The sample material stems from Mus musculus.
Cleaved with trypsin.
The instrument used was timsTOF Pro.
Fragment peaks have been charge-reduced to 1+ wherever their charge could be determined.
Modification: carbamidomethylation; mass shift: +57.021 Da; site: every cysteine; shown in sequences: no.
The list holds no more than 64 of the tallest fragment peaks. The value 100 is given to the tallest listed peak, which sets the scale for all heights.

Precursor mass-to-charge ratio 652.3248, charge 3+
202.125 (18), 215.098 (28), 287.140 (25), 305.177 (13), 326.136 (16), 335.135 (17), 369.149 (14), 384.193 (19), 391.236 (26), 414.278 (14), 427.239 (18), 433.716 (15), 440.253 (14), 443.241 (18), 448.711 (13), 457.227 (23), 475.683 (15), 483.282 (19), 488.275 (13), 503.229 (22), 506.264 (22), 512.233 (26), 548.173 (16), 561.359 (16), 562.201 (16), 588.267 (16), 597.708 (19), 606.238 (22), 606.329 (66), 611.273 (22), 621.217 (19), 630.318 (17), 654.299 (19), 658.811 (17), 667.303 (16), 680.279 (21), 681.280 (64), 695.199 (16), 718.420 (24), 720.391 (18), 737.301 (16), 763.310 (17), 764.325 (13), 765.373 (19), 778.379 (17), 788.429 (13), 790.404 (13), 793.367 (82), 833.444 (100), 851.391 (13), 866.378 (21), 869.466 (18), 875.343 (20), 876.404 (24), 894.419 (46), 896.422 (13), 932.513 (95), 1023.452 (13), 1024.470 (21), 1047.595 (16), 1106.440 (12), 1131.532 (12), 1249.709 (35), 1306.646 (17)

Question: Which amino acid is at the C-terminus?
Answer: That is lysine (K).

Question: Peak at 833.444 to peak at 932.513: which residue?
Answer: gap=99.069; residue=valine (V); residue mass=99.068

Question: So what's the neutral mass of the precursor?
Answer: 1953.953 Da. Working: subtract the proton mass 1.00728 from the m/z, then multiply by 3.

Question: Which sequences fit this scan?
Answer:
1) FRCDTLTEVDLVDLMK, 0.99

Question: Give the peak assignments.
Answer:
- 391.236: y3
- 506.264: y4
- 718.420: y6
- 833.444: y7
- 932.513: y8
- 680.279: b5
- 793.367: b6
- 894.419: b7
- 1023.452: b8
- 512.233: b8++
- 562.201: b4-NH3
- 876.404: b7-H2O
- 503.229: b8-H2O++
- 667.303: b11-NH3++
- 896.422: b15-NH3++
- 765.373: a6
- 457.227: int. EVDL